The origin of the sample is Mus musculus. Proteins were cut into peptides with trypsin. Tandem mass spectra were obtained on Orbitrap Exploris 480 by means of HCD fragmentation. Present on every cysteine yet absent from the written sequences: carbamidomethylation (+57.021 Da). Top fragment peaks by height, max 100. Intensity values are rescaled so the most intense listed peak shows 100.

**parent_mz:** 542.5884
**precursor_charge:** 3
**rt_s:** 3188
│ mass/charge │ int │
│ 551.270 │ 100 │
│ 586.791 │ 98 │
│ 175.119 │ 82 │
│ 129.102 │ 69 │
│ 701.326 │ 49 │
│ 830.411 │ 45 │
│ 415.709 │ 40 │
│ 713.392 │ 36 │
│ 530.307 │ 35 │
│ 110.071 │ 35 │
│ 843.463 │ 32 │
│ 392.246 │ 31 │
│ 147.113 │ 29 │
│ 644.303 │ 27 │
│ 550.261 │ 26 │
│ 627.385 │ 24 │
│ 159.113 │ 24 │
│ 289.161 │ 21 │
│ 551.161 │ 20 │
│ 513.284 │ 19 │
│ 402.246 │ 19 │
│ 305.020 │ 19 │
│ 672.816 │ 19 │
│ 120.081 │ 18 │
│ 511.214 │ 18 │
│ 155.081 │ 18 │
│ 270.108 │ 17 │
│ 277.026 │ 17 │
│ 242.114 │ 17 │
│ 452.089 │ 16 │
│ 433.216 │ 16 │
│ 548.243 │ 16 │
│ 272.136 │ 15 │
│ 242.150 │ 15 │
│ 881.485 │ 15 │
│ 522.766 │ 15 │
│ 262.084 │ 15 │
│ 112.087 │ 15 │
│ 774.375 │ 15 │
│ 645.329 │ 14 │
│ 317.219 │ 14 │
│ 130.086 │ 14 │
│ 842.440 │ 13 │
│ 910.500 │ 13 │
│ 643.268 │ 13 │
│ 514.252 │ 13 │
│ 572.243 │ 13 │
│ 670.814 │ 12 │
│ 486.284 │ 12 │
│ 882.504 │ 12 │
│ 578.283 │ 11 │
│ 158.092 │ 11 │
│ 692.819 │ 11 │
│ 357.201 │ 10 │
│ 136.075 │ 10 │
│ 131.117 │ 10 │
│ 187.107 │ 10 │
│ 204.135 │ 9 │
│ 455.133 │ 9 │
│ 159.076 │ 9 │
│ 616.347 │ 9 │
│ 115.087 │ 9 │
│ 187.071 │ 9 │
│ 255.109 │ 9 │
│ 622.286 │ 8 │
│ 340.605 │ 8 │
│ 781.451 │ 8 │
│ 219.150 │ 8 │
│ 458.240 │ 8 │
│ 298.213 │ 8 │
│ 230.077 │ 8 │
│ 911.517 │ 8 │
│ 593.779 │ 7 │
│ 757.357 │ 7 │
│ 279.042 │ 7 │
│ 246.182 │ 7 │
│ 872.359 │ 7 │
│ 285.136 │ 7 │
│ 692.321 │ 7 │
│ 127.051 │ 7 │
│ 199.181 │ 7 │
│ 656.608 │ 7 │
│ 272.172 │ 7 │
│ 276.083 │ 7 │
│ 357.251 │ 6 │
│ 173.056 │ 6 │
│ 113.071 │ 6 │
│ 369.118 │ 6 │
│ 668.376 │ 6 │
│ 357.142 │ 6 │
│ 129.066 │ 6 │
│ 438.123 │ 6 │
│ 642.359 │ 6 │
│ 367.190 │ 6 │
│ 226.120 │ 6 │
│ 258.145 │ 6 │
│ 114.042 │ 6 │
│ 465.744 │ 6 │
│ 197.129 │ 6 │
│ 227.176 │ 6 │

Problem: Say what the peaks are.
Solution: y1 175.119, y5 433.216, y6 548.243, y9 830.411, y9++ 415.709, y12++ 550.261, y13++ 593.779, y14++ 622.286, y15++ 670.814, b2 173.056, y1-NH3 158.092, a3 258.145, R-NH3 immonium 112.087

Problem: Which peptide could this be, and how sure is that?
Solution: DGIPGSPGDPGKDGGSGR
Chance of being right: 98%

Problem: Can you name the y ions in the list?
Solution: y1, y5, y6, y9, y12, y13, y14 and y15.

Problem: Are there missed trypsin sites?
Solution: The count is 1, after K12.

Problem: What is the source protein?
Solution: Collagen alpha-3(VI) chain (Col6a3, E9PWQ3), residues 2182 to 2199.